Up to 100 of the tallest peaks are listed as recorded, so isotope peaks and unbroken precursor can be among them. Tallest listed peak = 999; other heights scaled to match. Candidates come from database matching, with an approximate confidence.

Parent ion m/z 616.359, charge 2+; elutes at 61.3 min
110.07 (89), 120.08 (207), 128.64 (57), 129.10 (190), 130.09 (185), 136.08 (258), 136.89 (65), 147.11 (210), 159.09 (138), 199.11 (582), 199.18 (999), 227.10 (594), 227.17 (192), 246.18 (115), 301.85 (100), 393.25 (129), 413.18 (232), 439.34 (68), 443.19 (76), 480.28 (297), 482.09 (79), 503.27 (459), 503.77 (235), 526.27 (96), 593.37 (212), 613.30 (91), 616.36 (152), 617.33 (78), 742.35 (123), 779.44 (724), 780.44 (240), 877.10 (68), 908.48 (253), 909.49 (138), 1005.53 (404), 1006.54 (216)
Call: LIPEWLSFVK
Reliability: 0.99
Mods: none; Theoretical neutral mass: 1230.7012 Da; Matched intensity: 82%; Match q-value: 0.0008; Observed mass: 1230.703 Da; Stretches of unproven order: none
Identified fragments: y1 = 147.11 | y2 = 246.18 | y3 = 393.25 | y4 = 480.28 | y5 = 593.37 | y6 = 779.44 | y7 = 908.48 | y8 = 1005.53 | y8^2 = 503.27 | b2 = 227.17 | y1-H2O = 129.10 | y1-NH3 = 130.09 | a2 = 199.18 | PE-CO internal = 199.11 | PE internal = 227.10 | PEW internal = 413.18 | IPEW internal = 526.27 | Imm-F = 120.08 | Imm-W = 159.09 | y8^2 iso1 = 503.77 | y7 iso1 = 909.49 | y8 iso1 = 1006.54

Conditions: The proteins were cleaved with trypsin. Fragment spectra were generated by HCD and measured on Q Exactive.